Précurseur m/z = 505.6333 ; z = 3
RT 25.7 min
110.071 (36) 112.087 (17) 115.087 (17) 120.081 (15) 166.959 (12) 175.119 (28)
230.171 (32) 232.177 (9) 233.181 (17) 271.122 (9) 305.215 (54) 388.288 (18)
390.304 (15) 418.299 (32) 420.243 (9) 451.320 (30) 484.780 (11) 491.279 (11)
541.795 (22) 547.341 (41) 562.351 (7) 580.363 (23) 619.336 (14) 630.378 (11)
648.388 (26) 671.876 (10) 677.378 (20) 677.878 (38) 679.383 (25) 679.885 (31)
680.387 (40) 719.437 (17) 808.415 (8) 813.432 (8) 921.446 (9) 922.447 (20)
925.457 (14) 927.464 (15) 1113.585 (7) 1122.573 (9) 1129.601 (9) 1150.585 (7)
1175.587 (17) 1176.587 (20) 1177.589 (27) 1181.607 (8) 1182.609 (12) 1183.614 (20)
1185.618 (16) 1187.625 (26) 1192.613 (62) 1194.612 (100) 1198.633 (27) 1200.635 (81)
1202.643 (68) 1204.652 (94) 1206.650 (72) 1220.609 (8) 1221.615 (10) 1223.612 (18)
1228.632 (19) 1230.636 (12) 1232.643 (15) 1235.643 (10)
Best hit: (+304.21)-IETMREK(+304.21)
Est. probability: 0.90
Runners-up: none in contention
Modified residues: a TMTpro tag on the N-terminus and a TMTpro tag on K7
Species: Bos taurus
Fragment annotation: 112.087 immonium R-NH3, 305.215 tag ion, 390.304 a1, 418.299 b1, 451.320 y1, 484.780 y5++, 547.341 b2, 562.351 y2-H2O, 580.363 y2, 630.378 b3-H2O, 648.388 b3, 719.437 y3-NH3

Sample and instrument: Species sampled: Homo sapiens. Experimental condition: strain: LNCaP; material: nuclear lysate. The peptides result from digestion with trypsin. The instrument in this experiment was Orbitrap Exploris 480; ions were fragmented by HCD.